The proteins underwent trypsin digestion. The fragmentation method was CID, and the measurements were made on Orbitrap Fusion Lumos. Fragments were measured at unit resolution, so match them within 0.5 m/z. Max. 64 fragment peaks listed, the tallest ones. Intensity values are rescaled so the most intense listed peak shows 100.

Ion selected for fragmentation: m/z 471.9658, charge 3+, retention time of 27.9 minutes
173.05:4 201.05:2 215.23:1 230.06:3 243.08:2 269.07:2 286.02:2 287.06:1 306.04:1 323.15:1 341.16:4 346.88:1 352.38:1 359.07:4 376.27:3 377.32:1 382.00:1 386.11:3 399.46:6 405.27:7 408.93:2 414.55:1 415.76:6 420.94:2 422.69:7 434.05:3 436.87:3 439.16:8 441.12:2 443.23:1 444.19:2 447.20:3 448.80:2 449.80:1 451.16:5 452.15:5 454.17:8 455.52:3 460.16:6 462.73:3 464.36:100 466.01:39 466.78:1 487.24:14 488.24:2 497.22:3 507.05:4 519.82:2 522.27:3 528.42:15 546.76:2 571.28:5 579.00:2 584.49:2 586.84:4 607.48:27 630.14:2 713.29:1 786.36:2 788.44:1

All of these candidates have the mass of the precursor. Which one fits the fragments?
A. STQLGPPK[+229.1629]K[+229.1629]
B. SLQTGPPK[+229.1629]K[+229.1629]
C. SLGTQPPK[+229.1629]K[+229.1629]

C.

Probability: 99%
Peak annotations: y1 376.27 | y4²⁺ 464.36 | y5²⁺ 528.42 | y7²⁺ 607.48 | b2 201.05 | b5 487.24 | a2 173.05 | a3 230.06 | precursor-H2O³⁺ 466.01 | y1 isotope 377.32 | b5 isotope 488.24